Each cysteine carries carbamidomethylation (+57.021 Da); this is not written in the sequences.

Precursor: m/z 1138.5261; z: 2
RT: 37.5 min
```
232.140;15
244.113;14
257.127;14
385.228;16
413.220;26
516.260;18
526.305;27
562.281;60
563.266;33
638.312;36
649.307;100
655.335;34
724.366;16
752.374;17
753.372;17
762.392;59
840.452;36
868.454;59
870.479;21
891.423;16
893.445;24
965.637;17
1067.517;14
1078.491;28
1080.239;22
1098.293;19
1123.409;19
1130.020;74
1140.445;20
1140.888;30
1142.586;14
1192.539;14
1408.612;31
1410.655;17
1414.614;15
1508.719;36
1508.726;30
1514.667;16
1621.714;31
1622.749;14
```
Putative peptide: GGQAVLENVSEDGEELSGCLGR (good, 90%)
Calculated mass: 2275.0387 Da
Precursor error: -0.4 ppm
Share of listed intensity explained: 56%
Bonds covered: 10 of 21
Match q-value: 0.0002
From protein: Renin binding protein (RENBP, A0AC11CIR3)
Protein positions: 231-252
Stretches of unproven order: G1-V5, N8-V9, S10-E11, D12-E14, G18-L20, G21-R22
Peaks accounted for: y2 at 232.140 | internal GQA at 257.127 | b5 at 413.220 | b6 at 526.305 | y5 at 562.281 | b7-NH3 at 638.312 | y6 at 649.307 | b7 at 655.335 | y7 at 762.392 | b9 at 868.454 | y8 at 891.423 | b11-NH3 at 1067.517 | parent-NH3++ at 1130.020 | y11 at 1192.539 | y13 at 1408.612 | b15 at 1514.667 | y15 at 1621.714

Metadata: Sample: Ovis aries. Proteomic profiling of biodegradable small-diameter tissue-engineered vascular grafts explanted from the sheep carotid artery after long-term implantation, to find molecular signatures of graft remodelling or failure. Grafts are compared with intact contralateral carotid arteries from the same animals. Proteins were digested with trypsin. Spectra were acquired on timsTOF Pro.